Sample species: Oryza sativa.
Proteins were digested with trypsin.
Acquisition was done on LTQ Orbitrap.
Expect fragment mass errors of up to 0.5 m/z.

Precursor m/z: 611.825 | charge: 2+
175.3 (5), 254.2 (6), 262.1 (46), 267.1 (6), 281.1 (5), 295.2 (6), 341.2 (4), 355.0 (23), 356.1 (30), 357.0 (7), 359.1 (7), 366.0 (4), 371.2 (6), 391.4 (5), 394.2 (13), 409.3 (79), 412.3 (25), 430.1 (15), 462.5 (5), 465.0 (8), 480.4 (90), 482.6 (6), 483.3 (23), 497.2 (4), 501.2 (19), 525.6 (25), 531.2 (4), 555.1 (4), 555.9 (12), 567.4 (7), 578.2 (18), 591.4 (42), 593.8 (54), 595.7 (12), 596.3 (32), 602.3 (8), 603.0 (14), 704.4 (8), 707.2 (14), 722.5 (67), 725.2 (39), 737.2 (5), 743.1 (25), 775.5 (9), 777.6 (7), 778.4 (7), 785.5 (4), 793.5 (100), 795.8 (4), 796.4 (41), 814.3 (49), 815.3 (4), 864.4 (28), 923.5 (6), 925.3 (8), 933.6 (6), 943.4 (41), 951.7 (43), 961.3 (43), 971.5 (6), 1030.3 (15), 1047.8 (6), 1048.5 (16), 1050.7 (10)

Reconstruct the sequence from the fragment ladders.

Precursor at m/z 611.825 and 2+, hence neutral mass 1221.635 Da.

From a start of water plus a proton (19.018), the y ions read from the C-terminal end:
y1 175.3: +156.3 = R
y2 262.1: +86.8 = S
y3 409.3: +147.2 = F
y4 480.4: +71.1 = A
y6 722.5: +242.1 = a gap, perhaps E + L/I, or K/Q + N
y7 793.5: +71.0 = A
y8 864.4: +70.9 = A
y9 951.7: +87.3 = S
y10 1050.7: +99.0 = V
From: last y ion; to: whole peptide (MH+); difference: 171.9 = a gap, perhaps A + T, or D + G

Reading from the N-terminal end, the b series starts at a proton (1.007):
b? 359.1: +358.1 = residues left unassigned
b? 430.1: +71.0 = A
b? 501.2: +71.1 = A
b? 743.1: +241.9 = a gap, perhaps E + L/I, or K/Q + N
b? 814.3: +71.2 = A
b? 961.3: +147.0 = F
b? 1048.5: +87.2 = S
From the last b ion to the whole peptide (MH+ - H2O): 156.1 = R

That gives [171.9]VSAA[241.9]AFSR; these steps do not settle the rest.

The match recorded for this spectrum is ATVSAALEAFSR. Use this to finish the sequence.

- AT: calculated 172.085, observed 171.9
- LE: calculated 242.127, observed 241.9
Peptide mass: 1221.635 Da (calculated).

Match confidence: 99%
Fragment matches: 175.3 [y1], 262.1 [y2], 409.3 [y3], 480.4 [y4], 722.5 [y6], 793.5 [y7], 864.4 [y8], 951.7 [y9], 1050.7 [y10], 525.6 [y10 2+], 359.1 [b4], 430.1 [b5], 501.2 [b6], 743.1 [b8], 814.3 [b9], 961.3 [b10], 1048.5 [b11], 704.4 [y6-H2O], 775.5 [y7-H2O], 254.2 [b3-H2O], 341.2 [b4-H2O], 412.3 [b5-H2O], 483.3 [b6-H2O], 596.3 [b7-H2O], 796.4 [b9-H2O], 603.0 [parent-H2O 2+], 815.3 [b9 iso1]